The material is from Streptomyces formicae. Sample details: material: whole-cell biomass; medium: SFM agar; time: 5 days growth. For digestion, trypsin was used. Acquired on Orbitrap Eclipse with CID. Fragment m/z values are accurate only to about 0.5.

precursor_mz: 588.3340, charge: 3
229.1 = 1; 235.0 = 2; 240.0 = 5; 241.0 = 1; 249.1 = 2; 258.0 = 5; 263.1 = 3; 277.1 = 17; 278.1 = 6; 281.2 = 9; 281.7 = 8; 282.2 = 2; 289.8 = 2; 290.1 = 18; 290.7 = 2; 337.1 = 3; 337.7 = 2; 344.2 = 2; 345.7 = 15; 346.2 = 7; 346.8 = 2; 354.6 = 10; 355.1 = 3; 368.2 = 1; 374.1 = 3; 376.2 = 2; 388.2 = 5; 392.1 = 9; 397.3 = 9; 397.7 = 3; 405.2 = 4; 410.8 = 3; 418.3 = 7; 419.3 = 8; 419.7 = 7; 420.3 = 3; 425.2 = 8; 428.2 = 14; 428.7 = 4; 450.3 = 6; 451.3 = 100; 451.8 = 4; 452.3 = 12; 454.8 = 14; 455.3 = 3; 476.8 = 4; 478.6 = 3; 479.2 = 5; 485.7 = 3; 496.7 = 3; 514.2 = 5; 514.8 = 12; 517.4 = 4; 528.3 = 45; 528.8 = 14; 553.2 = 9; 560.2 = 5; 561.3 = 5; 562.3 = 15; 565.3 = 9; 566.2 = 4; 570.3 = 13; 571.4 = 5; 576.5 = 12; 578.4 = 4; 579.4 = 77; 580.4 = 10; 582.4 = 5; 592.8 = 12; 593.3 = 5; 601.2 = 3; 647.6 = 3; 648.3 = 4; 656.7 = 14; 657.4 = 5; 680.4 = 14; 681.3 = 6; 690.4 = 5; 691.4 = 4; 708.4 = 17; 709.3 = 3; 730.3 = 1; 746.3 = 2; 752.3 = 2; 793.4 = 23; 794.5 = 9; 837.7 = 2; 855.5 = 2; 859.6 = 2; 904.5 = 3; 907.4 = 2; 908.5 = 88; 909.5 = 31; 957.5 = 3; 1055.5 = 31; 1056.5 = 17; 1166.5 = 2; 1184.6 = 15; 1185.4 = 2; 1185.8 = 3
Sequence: (tmtpro)-LFDLDFEQK(tmtpro) (99%)
Calculated mass: 1761.9798 Da
Matched intensity: 66%
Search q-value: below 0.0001
Protein: Acetylornithine aminotransferase (KY5_0302, A0A291Q0Q5)
Location: 291-299
Precursor neutral mass: 1761.980 Da
Marked peaks: 290.1 -> y2^2; 354.6 -> y3^2; 397.3 -> b4^2; 418.3 -> b1; 419.3 -> y4-H2O^2; 428.2 -> y4^2; 451.3 -> y1; 454.8 -> b5^2; 485.7 -> y5^2; 528.3 -> b6^2; 562.3 -> y2-NH3; 565.3 -> b2; 566.2 -> b2 M+1; 579.4 -> y2; 580.4 -> y2 M+1; 592.8 -> b7^2; 656.7 -> b8^2; 680.4 -> b3; 681.3 -> b3 M+1; 690.4 -> y3-H2O; 708.4 -> y3; 709.3 -> y3 M+1; 793.4 -> b4; 794.5 -> b4 M+1; 855.5 -> y4; 908.5 -> b5; 909.5 -> b5 M+1; 1055.5 -> b6; 1056.5 -> b6 M+1; 1166.5 -> b7-H2O; 1184.6 -> b7; 1185.4 -> b7 M+1